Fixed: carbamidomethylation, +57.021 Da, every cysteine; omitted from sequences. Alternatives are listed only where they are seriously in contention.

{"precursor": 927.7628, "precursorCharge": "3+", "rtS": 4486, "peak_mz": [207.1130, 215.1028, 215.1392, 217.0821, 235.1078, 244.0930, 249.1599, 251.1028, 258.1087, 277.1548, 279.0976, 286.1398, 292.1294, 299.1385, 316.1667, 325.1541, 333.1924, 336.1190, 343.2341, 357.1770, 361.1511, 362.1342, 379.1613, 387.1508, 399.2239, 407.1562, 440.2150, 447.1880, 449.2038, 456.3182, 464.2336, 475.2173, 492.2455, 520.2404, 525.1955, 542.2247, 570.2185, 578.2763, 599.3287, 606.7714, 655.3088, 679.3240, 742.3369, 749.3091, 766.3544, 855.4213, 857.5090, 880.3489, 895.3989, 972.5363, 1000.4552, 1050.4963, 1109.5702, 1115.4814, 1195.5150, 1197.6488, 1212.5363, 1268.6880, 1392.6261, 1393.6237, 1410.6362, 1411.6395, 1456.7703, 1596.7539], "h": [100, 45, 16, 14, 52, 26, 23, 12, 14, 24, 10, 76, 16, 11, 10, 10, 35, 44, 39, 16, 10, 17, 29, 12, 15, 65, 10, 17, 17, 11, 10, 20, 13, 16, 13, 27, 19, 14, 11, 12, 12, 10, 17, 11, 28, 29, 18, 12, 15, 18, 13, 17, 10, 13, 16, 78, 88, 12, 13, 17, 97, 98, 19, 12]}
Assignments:
333.19: y(2) +WK
464.23: y(3) +M
578.28: y(4) +N
679.32: y(5) +T
766.35: y(6) +S
895.40: y(7) +E
1115.48: y(9) +GY
1212.54: y(10) +P
606.77: y(10)++
1410.64: y(12) +PT
1000.46: y(18)++
235.11: b(2) +YA
292.13: b(3) +G
407.16: b(4) +D
570.22: b(5) +Y
316.17: y(2)-NH3
1195.52: y(10)-NH3
1392.63: y(12)-H2O
207.11: a(2)
379.16: a(4)
542.22: a(5)
244.09: AGD internal
336.12: GDY internal
447.19: PGYE internal
449.20: GDYI internal
1393.62: y(12)-H2O isotope
1411.64: y(12) isotope
Likeliest peptide: YAGDYIVSTSEGKPTPGYESTNMWK
Confidence in the match: 0.99
Monoisotopic mass: 2780.2640 Da
Precursor mass error: +0.9 ppm
Bond coverage: 14 of 24

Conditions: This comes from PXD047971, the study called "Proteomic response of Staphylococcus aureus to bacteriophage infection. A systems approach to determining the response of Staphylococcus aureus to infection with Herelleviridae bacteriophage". organism=Staphylococcus aureus. Sample conditions: strain: SA191REV (sequence type 239); material: cells; medium: LB. The sample was digested using trypsin. Spectrometer: Q Exactive HF.